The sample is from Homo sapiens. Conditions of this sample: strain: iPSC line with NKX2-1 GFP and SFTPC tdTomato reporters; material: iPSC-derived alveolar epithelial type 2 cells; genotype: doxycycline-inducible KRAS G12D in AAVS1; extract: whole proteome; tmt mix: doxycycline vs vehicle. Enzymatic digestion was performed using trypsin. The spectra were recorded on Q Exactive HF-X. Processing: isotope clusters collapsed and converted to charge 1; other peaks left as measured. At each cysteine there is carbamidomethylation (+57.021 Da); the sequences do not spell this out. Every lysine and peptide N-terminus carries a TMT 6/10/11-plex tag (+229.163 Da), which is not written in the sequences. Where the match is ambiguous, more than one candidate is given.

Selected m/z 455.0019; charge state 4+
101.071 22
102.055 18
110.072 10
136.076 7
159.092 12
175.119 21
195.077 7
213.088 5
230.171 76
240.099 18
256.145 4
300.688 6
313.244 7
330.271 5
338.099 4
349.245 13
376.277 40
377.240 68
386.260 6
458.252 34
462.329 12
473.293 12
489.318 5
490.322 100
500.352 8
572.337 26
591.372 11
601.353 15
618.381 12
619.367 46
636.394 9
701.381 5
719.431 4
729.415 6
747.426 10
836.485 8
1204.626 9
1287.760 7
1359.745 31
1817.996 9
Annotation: E immonium = 102.055, W immonium = 159.092, y1 = 175.119, intact tag = 230.171, y3 = 458.252, b3 = 572.337, b4 = 701.381, b7 = 1359.745
Best match: RADEWKDPWR - fairly confident
Chemical formula: C77[13C]8H127N21[15N]2O21
Calculated monoisotopic mass: 1815.9786 Da
Bond coverage: 4 of 9
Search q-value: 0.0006
Protein match: Zinc finger CCCH domain-containing protein 18 (ZC3H18, Q86VM9)
Neutral mass: 1815.978 Da